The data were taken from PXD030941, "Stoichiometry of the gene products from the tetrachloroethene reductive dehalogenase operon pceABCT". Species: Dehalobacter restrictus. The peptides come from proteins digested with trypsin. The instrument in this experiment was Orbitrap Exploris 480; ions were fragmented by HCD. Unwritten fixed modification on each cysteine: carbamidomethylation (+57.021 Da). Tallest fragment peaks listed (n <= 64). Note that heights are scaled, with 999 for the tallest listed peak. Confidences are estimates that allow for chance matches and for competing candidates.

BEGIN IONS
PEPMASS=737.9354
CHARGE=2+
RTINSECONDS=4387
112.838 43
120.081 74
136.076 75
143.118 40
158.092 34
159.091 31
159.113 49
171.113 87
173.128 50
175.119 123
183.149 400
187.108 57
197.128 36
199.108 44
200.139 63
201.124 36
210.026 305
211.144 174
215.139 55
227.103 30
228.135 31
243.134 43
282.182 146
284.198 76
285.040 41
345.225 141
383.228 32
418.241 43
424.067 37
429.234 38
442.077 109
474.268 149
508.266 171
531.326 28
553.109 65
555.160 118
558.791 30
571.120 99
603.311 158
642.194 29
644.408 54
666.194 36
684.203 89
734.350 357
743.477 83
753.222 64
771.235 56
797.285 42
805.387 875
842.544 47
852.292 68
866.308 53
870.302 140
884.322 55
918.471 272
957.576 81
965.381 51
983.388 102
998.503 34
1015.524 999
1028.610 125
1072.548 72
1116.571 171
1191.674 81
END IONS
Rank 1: GLLYADVVLIGVSR (highly likely, 90%)
PTMs: none
Calculated mass: 1473.8555 Da
From protein: Putative pyruvate, phosphate dikinase regulatory protein (ppsR, A0A857DEQ8)
Protein's organism: Dehalobacter restrictus
Stretches of unproven order: G1-L2, G11-S13
Fragment assignments:
136.076  immonium Y
143.118  a2
158.092  y1-17
171.113  b2
175.119  y1
284.198  b3
418.241  y4
531.326  y5
644.408  y6
743.477  y7
842.544  y8
957.576  y9
1028.610  y10
1191.674  y11